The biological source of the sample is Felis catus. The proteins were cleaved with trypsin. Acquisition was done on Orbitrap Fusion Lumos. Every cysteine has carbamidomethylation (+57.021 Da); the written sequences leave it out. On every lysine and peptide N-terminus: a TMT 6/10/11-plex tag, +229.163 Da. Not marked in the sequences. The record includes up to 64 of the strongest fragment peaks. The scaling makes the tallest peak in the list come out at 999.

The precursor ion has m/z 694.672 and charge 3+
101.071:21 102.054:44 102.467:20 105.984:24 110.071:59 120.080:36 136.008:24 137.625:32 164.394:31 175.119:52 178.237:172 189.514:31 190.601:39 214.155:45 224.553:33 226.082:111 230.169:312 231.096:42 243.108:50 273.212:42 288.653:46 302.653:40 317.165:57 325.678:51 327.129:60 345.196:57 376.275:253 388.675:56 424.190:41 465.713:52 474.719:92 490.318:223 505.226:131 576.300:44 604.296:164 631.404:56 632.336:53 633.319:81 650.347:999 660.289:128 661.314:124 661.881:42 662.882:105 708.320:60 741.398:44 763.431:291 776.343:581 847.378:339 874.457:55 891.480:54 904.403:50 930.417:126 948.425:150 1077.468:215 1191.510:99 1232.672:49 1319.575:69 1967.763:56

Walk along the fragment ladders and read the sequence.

Precursor neutral mass is 2080.994 Da (m/z 694.672, charge state 3+).

y ions read from the C-terminal end; the starting point is water plus a proton (19.018):
y1 376.275: +357.257 = K(+229.16)
y2 490.318: +114.043 = N
y3 650.347: +160.029 = C(+57.02)
y4 763.431: +113.084 = L/I
Interval from the last y ion to the full peptide (MH+): 1318.57 = a stretch of undetermined residues

The b series is read from the N-terminus and starts from a proton (1.007):
b1 345.196: +344.189 = D with the terminal +229.16
b2 505.226: +160.030 = C(+57.02)
b3 604.296: +99.070 = V
b4 661.314: +57.018 = G
b5 776.343: +115.029 = D
b6 847.378: +71.035 = A
b7 948.425: +101.047 = T
b8 1077.468: +129.043 = E
b9 1191.510: +114.042 = N
b10 1319.575: +128.065 = Q

The peptide in the match is DCVGDATENQICNK, at 2080.992 Da by calculation. These steps cannot tell L from I.

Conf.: secure, 99%
Annotation: immonium Q 101.07, immonium E 102.05, intact tag 230.17, int(TE) 231.10, int(NQ) 243.11, y3-NH3^2 317.17, y3^2 325.68, b1 345.20, y1 376.28, y2 490.32, b2 505.23, a3 576.30, b3 604.30, y3-H2O 632.34, y3-NH3 633.32, y3 650.35, b4 661.31, y4 763.43, b5 776.34, b6 847.38, y5-NH3 874.46, b7-H2O 930.42, b7 948.43, b8 1077.47, b9 1191.51, b10 1319.58